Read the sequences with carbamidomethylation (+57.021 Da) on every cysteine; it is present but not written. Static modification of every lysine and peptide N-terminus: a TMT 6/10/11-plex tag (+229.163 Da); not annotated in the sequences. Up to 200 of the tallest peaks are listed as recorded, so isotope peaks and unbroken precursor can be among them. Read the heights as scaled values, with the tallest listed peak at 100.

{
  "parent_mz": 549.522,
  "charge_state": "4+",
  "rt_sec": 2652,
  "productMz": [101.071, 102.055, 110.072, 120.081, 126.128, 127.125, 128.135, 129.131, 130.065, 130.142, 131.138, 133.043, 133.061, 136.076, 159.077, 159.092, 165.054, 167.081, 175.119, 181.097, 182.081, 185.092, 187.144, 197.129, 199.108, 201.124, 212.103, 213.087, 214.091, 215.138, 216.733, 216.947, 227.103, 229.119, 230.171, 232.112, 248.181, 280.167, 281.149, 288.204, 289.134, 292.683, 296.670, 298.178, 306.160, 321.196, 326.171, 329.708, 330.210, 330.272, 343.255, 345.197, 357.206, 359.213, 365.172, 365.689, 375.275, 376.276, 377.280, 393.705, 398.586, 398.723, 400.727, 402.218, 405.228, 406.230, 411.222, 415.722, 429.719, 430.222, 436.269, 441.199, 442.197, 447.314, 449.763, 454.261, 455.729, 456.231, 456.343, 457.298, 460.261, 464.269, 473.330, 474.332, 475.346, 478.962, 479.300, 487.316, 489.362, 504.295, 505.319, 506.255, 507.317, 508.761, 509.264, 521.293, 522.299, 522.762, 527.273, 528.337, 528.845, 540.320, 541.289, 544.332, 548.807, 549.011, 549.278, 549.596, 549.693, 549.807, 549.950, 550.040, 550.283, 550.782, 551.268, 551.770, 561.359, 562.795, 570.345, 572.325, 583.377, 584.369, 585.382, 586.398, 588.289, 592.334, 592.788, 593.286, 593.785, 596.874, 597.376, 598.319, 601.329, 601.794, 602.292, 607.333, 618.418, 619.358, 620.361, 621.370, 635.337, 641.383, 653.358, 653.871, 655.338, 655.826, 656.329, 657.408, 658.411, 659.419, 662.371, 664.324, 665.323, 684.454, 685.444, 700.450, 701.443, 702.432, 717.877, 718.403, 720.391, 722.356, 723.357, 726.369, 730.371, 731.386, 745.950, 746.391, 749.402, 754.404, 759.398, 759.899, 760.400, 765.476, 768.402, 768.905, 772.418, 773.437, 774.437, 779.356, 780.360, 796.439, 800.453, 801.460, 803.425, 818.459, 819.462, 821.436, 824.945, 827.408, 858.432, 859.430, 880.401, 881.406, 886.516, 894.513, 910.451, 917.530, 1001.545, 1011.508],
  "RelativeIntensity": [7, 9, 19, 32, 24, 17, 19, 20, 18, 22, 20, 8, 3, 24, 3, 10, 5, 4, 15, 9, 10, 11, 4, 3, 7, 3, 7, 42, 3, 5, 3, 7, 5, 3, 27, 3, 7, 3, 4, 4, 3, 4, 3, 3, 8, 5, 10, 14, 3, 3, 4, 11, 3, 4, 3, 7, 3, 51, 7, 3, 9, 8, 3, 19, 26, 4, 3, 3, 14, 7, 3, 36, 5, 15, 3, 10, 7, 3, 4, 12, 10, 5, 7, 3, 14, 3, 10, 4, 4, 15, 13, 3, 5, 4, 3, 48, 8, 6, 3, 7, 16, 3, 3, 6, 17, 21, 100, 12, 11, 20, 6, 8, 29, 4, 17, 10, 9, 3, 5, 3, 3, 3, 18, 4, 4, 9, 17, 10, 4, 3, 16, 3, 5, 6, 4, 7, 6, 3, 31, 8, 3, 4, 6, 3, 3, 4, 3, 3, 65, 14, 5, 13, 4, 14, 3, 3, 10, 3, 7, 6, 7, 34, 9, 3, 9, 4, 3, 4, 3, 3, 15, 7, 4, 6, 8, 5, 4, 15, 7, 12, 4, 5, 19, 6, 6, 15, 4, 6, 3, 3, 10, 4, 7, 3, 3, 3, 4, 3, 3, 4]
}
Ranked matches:
#1 SHFEQWGTLTDCVVMR, 0.99
PTMs: only the fixed ones; Chemical formula: C93[13C]4H148N25[15N]O28S2; Monoisotopic mass: 2194.0502 Da; Protein: Heterogeneous nuclear ribonucleoprotein A1 (Hnrnpa1, P04256); Residues: 32-47; Protein's organism: Rattus norvegicus; Observed mass: 2194.059 Da; Order not fixed by the main ion series: S1-H2
Interpreted peaks: immonium Q (101.071), immonium E (102.055), immonium H (110.072), immonium F (120.081), reporter ion (126.128), reporter ion (127.125), reporter ion (128.135), reporter ion (129.131), reporter ion (130.142), reporter ion (131.138), immonium C(cam) (133.043), immonium W (159.092), y(1) (175.119), whole tag (230.171), y(2)-NH3 (289.134), y(2) (306.160), b(4)²⁺ (365.689), y(3) (405.228), y(3)+i (406.230), b(5)²⁺ (429.719), b(5)²⁺+i (430.222), b(2) (454.261), y(4) (504.295), b(6)²⁺ (522.762), b(7)²⁺ (551.268), b(7)²⁺+i (551.770), b(8)-H2O²⁺ (592.788), b(8)-H2O²⁺+i (593.286), b(8)-H2O²⁺+2i (593.785), b(3) (601.329), b(8)²⁺ (601.794), b(8)²⁺+i (602.292), y(5) (664.324), y(5)+i (665.323), b(4) (730.371), y(6) (779.356), y(6)+i (780.360), b(5) (858.432), b(5)+i (859.430), y(7) (880.401), y(7)+i (881.406)

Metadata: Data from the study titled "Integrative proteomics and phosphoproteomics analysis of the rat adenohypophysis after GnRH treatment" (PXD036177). Biological source: Rattus norvegicus. The sample: material: adenohypophysis; multiplexed conditions: negative control and GnRH (gonadorelin) treated. The proteins had been digested by trypsin. Instrument used: Q Exactive HF. Fragmentation used: HCD.